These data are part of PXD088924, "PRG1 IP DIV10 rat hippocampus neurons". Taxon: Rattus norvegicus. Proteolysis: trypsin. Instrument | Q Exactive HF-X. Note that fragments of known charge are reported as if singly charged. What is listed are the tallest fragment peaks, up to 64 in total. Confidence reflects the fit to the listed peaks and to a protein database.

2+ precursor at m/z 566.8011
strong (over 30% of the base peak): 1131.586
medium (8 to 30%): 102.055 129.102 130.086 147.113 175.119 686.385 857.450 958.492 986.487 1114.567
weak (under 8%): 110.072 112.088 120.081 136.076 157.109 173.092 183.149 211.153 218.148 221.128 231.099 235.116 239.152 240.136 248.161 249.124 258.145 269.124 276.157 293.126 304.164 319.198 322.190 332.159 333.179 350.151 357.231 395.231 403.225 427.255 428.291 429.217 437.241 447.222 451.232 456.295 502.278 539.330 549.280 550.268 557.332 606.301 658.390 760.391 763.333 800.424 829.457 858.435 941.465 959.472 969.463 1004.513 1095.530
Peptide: RVTVTENGEK
Certainty: near certain, 99%
PTMs: none
Error: -0.7 ppm
Matched intensity: 41%
Protein's organism: Rattus norvegicus
Neutral mass: 1131.588 Da
Annotated peaks: 102.055 (imm. E); 112.088 (imm. R-NH3); 129.102 (y1-H2O); 130.086 (y1-NH3); 147.113 (y1); 239.152 (b2-NH3); 258.145 (y2-H2O); 276.157 (y2); 333.179 (y3); 357.231 (b3); 429.217 (y4-H2O); 447.222 (y4); 456.295 (b4); 539.330 (b5-H2O); 557.332 (b5); 658.390 (a6); 686.385 (b6); 800.424 (b7); 829.457 (a8); 857.450 (b8); 958.492 (y9-H2O); 959.472 (y9-NH3); 969.463 (b9-NH3); 986.487 (b9)